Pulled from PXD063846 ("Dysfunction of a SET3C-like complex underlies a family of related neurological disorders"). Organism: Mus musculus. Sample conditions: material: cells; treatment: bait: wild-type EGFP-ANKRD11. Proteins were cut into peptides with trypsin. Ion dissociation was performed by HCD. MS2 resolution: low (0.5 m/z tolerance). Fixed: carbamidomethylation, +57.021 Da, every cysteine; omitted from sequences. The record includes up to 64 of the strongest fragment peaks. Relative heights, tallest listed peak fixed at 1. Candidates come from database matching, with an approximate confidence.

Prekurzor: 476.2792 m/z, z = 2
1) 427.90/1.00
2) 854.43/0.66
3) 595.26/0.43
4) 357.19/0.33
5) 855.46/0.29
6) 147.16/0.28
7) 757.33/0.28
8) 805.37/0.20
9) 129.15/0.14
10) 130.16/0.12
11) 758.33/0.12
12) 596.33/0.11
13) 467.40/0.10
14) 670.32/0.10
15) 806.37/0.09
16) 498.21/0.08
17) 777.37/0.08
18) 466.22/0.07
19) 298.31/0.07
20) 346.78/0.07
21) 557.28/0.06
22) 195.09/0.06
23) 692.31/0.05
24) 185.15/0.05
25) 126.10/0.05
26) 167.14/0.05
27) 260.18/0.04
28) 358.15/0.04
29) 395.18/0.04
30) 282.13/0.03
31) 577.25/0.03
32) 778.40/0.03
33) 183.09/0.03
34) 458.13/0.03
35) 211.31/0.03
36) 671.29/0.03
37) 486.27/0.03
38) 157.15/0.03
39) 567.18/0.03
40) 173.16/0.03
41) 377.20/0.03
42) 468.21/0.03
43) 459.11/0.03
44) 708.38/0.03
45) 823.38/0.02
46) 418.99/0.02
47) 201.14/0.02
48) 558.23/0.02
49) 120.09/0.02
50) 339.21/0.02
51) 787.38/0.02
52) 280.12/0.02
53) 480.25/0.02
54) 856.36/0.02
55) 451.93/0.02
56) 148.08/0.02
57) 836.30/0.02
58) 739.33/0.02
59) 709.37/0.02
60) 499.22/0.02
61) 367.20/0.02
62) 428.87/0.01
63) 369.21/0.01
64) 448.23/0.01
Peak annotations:
m/z 147.16: y_1 +K
m/z 260.18: y_2 +L
m/z 357.19: y_3 +P
m/z 486.27: y_4 +E
m/z 557.28: y_5 +A
m/z 670.32: y_6 +L
m/z 757.33: y_7 +S
m/z 854.43: y_8 +P
m/z 427.90: y_8++
m/z 195.09: b_2 +PP
m/z 282.13: b_3 +S
m/z 395.18: b_4 +L
m/z 466.22: b_5 +A
m/z 595.26: b_6 +E
m/z 692.31: b_7 +P
m/z 805.37: b_8 +L
m/z 129.15: y_1-H2O
m/z 339.21: y_3-H2O
m/z 377.20: b_4-H2O
m/z 448.23: b_5-H2O
m/z 577.25: b_6-H2O
m/z 787.38: b_8-H2O
m/z 167.14: a_2
m/z 777.37: a_8
m/z 467.40: precursor-H2O++
m/z 358.15: y_3 M+1
m/z 558.23: y_5 M+1
m/z 596.33: b_6 M+1
m/z 671.29: y_6 M+1
m/z 758.33: y_7 M+1
m/z 806.37: b_8 M+1
m/z 855.46: y_8 M+1
Peptide matches:
* PPSLAEPLK (confidence 0.99)
Mods: none
Monoisotopic mass: 950.5437 Da
Matched intensity: 83%
Bond coverage: 8 of 8
Protein: Ankyrin repeat domain-containing protein 11 (Ankrd11, E9Q4F7)
Taxon: Mus musculus
Neutral mass: 950.544 Da
Peptide ends: one end was not made by the enzyme